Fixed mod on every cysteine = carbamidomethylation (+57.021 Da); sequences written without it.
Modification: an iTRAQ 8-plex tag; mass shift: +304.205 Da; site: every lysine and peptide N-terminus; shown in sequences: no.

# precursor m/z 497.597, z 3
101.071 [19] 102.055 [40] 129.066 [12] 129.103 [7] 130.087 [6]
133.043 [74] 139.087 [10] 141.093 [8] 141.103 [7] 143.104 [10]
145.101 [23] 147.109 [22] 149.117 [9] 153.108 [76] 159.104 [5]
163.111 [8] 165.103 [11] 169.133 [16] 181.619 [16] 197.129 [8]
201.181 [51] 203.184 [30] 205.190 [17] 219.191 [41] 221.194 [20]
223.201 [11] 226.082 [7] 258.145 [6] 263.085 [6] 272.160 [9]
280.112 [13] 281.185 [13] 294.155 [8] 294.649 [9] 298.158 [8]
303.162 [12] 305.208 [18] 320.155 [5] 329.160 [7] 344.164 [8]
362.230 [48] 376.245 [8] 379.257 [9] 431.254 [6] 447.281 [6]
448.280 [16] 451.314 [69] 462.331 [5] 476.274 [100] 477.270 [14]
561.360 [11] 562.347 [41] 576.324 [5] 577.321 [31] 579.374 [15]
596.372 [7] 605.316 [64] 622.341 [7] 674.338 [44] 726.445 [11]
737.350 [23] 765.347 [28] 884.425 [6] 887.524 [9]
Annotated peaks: 451.31 (y1 +K), 579.37 (y2 +Q), 726.45 (y3 +F), 362.23 (b1 +G), 476.27 (b2 +N), 605.32 (b3 +E), 765.35 (b4 +C), 561.36 (y2-H2O), 562.35 (y2-NH3), 448.28 (a2), 577.32 (a3), 737.35 (a4), 101.07 (imm Q), 102.06 (imm E), 133.04 (imm C(cam))
Peptide call: GNECFQK
Reliability: near certain
Formula: C50[13C]14H103N17[15N]2O19S | Monoisotopic mass: 1489.7809 Da | Backbone bonds with an ion: 6 of 6 | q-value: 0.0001 | Observed mass: 1489.769 Da

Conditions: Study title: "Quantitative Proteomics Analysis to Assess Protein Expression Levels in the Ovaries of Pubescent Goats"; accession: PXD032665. The sample derives from Capra hircus. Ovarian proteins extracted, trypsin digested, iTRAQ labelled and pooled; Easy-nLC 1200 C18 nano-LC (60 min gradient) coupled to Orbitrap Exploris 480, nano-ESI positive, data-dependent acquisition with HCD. Sample conditions: strain: Anhui white goat; material: ovary; itraq mix: prepubertal and pubertal ovaries. Peptides were generated by digestion with trypsin.